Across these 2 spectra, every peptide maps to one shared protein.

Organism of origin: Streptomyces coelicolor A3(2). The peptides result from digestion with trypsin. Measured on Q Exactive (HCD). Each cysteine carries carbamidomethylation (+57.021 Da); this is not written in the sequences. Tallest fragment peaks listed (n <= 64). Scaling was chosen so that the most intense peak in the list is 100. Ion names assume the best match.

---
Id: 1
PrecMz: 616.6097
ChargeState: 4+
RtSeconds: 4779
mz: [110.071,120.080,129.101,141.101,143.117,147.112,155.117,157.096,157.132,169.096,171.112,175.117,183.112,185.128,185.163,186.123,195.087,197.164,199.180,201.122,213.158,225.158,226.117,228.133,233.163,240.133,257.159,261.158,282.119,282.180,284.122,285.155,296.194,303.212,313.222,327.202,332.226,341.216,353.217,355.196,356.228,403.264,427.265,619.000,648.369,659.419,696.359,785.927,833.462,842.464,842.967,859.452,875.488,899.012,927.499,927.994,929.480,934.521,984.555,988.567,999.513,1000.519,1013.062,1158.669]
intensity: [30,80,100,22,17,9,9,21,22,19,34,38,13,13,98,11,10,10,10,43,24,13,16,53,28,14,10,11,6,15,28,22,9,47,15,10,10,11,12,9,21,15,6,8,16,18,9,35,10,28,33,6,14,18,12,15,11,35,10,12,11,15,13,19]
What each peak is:
147.11  y1+ +K
332.23  y3+ +GK
403.26  y4+ +A
659.42  y6+ +KQ
875.49  y8+ +TD
988.57  y9+ +L
1158.67  y11+ +GL
648.37  y12++ +H
785.93  y15++ +STS
842.46  y16++ +I
899.01  y17++ +I
934.52  y18++ +A
213.16  b2+ +VL
327.20  b4+ +GG
129.10  y1-H2O+
833.46  y16-H2O++
185.16  a2+
228.13  int. LGG
257.16  int. AGK
282.12  int. SHG
285.16  int. GGLG
341.22  int. LGGL
110.07  Imm-H
842.97  y16++ iso1
Matches:
  VLGGLGVAIISTSHGLLTDKQAGKK (confidence 0.99)

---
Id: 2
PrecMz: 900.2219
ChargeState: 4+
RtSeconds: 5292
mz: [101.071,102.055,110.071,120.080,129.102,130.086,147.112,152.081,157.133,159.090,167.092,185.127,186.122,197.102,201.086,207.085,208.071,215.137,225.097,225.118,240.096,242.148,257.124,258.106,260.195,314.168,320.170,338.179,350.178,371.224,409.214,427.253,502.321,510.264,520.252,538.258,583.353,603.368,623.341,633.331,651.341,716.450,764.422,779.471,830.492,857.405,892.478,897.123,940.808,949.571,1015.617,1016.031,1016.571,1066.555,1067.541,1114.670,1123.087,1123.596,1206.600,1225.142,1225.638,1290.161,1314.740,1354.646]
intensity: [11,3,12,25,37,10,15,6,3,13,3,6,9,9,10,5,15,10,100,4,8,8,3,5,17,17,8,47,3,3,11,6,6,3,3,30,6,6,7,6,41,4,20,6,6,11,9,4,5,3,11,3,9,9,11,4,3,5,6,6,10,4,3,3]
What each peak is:
147.11  y1+ +K
260.20  y2+ +L
502.32  y4+ +LE
603.37  y5+ +T
716.45  y6+ +L
830.49  y7+ +N
1015.62  y9+ +GK
1114.67  y10+ +V
1314.74  y12+ +AE
1016.03  y18++
1066.56  y19++ +T
1123.09  y20++ +I
1225.14  y22++ +GF
225.10  b2+ +SH
338.18  b3+ +I
409.21  b4+ +A
538.26  b5+ +E
651.34  b6+ +I
764.42  b7+ +L
892.48  b8+ +Q
1206.60  b11+ +QEG
129.10  y1-H2O+
130.09  y1-NH3+
371.22  y3-H2O+
207.09  b2-H2O+
320.17  b3-H2O+
520.25  b5-H2O+
633.33  b6-H2O+
197.10  a2+
510.26  a5+
157.13  int. IA-CO
185.13  int. IA
186.12  int. GK
201.09  int. AE
215.14  int. IT
240.10  int. QE-H2O
242.15  int. LQ
257.12  int. QQ
258.11  int. QE
314.17  int. IAE
427.25  int. IAEI
101.07  Imm-Q
102.06  Imm-E
110.07  Imm-H
120.08  Imm-F
159.09  Imm-W
1123.60  y20++ iso1
1225.64  y22++ iso1
Matches:
  SHIAEILQQEGFITGWKTEDAEVGKNLTLELK (confidence 0.99)

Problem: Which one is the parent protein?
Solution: Small ribosomal subunit protein uS8 (rpsH, P49399).

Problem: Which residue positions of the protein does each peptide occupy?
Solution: SHIAEILQQEGFITGWKTEDAEVGKNLTLELK (34-65), VLGGLGVAIISTSHGLLTDKQAGKK (97-121).

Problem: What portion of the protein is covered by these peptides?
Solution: 57 of 132 residues; coverage 43%.